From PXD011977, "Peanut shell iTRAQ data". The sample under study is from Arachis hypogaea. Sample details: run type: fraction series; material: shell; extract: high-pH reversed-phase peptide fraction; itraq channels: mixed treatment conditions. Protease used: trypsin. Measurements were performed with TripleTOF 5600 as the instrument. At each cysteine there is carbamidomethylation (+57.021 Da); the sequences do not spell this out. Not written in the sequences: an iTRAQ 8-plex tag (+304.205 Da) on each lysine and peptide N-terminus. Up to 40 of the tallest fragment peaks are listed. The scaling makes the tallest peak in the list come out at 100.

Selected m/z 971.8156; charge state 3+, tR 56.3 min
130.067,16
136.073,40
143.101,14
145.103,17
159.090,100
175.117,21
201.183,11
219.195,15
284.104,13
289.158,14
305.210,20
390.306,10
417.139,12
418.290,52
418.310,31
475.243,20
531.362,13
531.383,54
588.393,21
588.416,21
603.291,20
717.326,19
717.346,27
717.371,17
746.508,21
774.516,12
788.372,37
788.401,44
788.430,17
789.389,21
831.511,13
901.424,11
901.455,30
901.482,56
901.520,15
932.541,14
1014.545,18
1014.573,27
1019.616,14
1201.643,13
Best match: LIGWGTSDDGEDYWLLANQWNR [near certain]
Modified residues: only the fixed ones
Chemical formula: C125[13C]7H189N34[15N]O40
Error: +7.3 ppm
Explained intensity: 53%
Bonds covered: 13 of 21
Residues the ladder does not order: W4-G5, S7-W14
Identified fragments:
175.12,y1+
289.16,y2+
475.24,y3+
603.29,y4+
717.35,y5+
788.37,y6+
901.46,y7+
1014.55,y8+
418.29,b1+
531.38,b2+
588.39,b3+
831.51,b5+
932.54,b6+
390.31,a1+
136.07,imm Y
159.09,imm W
305.21,cleaved tag